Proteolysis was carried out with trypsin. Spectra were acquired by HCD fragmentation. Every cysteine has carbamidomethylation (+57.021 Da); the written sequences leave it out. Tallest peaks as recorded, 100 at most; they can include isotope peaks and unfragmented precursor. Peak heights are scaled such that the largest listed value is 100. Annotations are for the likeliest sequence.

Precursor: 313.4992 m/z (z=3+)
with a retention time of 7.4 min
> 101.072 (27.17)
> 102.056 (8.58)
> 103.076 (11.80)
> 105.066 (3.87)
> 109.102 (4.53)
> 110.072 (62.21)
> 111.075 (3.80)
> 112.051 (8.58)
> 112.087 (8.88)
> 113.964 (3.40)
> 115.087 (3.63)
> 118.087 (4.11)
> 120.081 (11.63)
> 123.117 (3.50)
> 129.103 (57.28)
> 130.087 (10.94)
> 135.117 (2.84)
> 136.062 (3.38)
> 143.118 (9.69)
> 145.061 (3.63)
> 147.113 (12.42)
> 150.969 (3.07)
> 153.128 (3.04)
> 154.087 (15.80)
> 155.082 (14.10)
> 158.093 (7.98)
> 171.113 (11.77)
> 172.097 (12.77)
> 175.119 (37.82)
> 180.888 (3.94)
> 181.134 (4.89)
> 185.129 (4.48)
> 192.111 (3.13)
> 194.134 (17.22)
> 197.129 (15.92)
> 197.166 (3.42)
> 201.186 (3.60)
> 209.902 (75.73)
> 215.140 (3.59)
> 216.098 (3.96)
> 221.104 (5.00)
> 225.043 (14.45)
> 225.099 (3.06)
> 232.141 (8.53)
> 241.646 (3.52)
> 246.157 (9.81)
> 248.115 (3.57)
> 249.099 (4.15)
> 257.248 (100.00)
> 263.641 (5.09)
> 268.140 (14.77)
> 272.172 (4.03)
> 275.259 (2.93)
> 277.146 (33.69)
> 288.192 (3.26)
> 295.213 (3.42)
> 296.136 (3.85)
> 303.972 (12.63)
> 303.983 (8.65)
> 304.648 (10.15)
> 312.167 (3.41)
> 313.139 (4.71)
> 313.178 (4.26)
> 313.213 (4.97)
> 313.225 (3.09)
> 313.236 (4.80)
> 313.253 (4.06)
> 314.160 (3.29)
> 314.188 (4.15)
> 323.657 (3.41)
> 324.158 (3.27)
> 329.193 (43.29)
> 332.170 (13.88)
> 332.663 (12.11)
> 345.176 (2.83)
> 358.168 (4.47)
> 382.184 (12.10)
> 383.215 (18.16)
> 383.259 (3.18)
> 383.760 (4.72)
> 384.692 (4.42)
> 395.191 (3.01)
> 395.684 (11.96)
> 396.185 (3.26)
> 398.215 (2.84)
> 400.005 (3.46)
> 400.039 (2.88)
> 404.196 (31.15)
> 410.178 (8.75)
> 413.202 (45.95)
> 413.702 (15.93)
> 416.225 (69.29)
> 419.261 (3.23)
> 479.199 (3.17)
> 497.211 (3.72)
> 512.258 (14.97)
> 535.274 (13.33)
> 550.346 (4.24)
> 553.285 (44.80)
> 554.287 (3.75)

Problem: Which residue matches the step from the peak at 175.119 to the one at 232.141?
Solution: The spacing of 57.022 matches glycine (G), whose residue mass is 57.021.

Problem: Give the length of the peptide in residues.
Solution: 9 residues in total.

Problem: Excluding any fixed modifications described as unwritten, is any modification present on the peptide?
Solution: No, none.

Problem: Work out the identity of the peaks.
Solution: y1 = 175.119; y2 = 232.141; y3 = 329.193; y4 = 416.225; y5 = 553.285; y5 2+ = 277.146; y7 2+ = 384.692; y8 2+ = 413.202; b2 = 171.113; y1-NH3 = 158.093; y4-H2O = 398.215; y5-H2O = 535.274; y5-H2O 2+ = 268.140; y6-H2O 2+ = 332.170; y6-NH3 2+ = 332.663; y8-H2O 2+ = 404.196; b7-H2O 2+ = 345.176; a2 = 143.118; internal-GSQH = 410.178; Imm-Q = 101.072; Imm-H = 110.072; Imm-R-NH3 = 112.087; Imm-H isotope = 111.075; y8 2+ isotope = 413.702; y5 isotope = 554.287

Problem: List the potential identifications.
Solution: LGSQHSPGR (99%)

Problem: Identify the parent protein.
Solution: Abl interactor 1 (Abi1, Q8CBW3), residues 220 to 228 (shared; other genes: 1).

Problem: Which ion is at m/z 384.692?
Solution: m/z 384.692 is identified as y7 2+, representing the last 7 residues (SQHSPGR), charge 2+.

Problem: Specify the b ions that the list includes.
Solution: b2.